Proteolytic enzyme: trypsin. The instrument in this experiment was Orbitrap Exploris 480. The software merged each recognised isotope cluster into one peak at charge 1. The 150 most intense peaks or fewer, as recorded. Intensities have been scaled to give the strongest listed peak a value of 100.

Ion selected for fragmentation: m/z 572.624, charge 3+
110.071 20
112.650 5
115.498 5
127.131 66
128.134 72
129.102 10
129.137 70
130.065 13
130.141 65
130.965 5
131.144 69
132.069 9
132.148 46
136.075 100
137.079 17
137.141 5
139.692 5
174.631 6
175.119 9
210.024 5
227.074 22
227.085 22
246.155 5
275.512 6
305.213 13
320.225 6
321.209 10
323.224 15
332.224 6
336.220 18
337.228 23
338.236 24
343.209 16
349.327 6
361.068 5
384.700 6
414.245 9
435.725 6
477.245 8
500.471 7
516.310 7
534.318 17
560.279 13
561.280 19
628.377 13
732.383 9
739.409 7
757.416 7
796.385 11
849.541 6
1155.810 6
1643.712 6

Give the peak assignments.
tag reporter = 127.131 | tag reporter = 128.134 | tag reporter = 129.137 | tag reporter = 130.141 | tag reporter = 131.144 | tag reporter = 132.148 | Y immonium = 136.075 | Y immonium M+1 = 137.079 | y1 = 175.119 | y2 = 246.155 | whole tag = 305.213 | y3 = 343.209 | y4 = 414.245 | b3-18 = 516.310 | b3 = 534.318 | y6 = 628.377 | b5-64 = 732.383 | y7-18 = 739.409 | y7 = 757.416 | b5 = 796.385

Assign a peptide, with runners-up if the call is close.
1. [TMTpro]-GATM[Oxidation]DYETLAPAR, probability 0.99

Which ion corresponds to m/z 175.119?
You are looking at y1 at m/z 175.119, which corresponds to the last residue (R), charge 1+.

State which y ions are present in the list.
y1, y2, y3, y4, y6 and y7.